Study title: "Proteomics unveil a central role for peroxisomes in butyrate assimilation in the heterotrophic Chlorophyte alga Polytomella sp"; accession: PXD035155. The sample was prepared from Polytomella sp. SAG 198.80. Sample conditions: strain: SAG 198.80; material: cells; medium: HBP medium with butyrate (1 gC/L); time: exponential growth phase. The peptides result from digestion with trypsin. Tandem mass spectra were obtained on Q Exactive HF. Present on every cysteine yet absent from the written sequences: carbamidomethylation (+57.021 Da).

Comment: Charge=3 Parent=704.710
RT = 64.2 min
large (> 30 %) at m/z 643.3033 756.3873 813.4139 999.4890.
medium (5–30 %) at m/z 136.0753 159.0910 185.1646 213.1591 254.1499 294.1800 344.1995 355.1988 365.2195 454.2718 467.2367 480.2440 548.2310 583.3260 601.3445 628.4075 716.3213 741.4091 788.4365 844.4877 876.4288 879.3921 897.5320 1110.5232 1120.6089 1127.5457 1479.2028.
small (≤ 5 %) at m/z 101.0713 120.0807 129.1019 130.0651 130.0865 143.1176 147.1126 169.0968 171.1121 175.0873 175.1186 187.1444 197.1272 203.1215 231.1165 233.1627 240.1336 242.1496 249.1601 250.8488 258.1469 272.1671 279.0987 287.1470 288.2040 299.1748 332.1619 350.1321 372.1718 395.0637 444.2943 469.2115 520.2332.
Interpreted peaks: y1 at 147.11, y2 at 294.18, y3 at 365.22, y4 at 480.24, y5 at 643.30, y6 at 756.39, y7 at 813.41, y8 at 999.49, y9 at 1127.55, b2 at 213.16, b3 at 344.20, b6 at 601.34, y1-18 at 129.10, y1-17 at 130.09, y9-17 at 1110.52, b6-18 at 583.33, a2 at 185.16, int(GL-28) at 143.12, int(GL) at 171.11, int(VM-28) at 203.12, int(VM) at 231.12, int(LQ) at 242.15, int(YD) at 279.10, int(YDA) at 350.13, immonium Q at 101.07, immonium F at 120.08, immonium Y at 136.08, immonium W at 159.09
Peptide: IVMVGTLTGLQWGIYDAFK (99%)
Modified residues: none
Share of listed intensity explained: 65%
Source protein: Mitochondrial phosphate carrier protein (PPAR00522_LOCUS16904, A0A7S0V9K2)
Residues: 306-324
Measured neutral mass: 2111.108 Da
Residues whose order the peaks leave open: I1-V2, V4-T6, L7-L10